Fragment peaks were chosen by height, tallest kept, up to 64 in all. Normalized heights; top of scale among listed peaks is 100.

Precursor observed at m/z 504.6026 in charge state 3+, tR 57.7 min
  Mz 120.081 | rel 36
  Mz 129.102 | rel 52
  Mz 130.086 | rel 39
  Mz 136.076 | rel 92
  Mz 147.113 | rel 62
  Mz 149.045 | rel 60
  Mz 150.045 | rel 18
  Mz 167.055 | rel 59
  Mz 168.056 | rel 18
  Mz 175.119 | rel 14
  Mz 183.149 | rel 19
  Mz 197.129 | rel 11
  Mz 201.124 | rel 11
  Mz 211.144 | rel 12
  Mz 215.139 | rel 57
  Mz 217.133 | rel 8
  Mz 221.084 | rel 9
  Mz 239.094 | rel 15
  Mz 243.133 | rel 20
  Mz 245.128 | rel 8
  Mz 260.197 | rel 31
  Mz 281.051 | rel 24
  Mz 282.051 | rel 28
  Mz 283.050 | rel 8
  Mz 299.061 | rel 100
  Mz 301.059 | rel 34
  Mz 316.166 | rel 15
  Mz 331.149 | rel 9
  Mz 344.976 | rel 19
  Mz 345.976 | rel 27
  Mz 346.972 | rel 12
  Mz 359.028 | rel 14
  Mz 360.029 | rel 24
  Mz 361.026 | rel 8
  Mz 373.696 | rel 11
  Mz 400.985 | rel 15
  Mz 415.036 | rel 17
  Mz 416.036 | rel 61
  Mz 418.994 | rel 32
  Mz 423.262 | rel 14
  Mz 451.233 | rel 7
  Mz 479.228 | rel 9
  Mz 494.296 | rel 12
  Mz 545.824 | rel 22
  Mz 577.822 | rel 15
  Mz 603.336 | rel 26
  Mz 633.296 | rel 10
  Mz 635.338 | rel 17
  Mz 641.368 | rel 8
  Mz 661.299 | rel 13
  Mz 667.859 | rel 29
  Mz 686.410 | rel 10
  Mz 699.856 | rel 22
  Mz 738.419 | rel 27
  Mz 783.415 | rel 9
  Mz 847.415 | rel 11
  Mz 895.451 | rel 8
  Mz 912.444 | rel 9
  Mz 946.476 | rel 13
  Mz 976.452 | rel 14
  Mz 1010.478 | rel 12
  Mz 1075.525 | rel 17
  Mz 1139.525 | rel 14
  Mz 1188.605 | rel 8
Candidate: LEDM(ox)RIPFAYLK
Confidence in the match: secure, 99%
Modified residues: oxidation on M4
Formula: C70H110N16O19S
Calculated mass: 1510.7854 Da
Mass error: +0.4 ppm
Matched intensity: 43%
Bonds covered: 10 of 11
Neutral mass: 1510.786 Da
Stretches of unproven order: M4-R5
Fragment annotation:
ion	m/z
immonium Y	136.076
y1	147.113
a2	215.139
y1-H2O	129.102
y1-NH3	130.086
immonium F	120.081
y2	260.197
y11-CH4SO²⁺	667.859
y6	738.419
y10-CH4SO²⁺	603.336
y9-CH4SO²⁺	545.824
y11²⁺	699.856
b2	243.133
y10²⁺	635.338
y9²⁺	577.822
int PFA	316.166
y3	423.262
b5	661.299
y4	494.296
int PFAY	479.228
b5²⁺	331.149
b10-CH4SO	1188.605
y5	641.368

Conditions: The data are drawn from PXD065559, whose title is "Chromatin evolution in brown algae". Conditions of this sample: organism: Undaria pinnatifida; medium: Provasoli enriched seawater; extract: acid-extracted histones, in-gel trypsin digest; method: Orbitrap Astral, data-dependent acquisition. Peptides were produced with trypsin as the protease. Tandem mass spectra were obtained by HCD.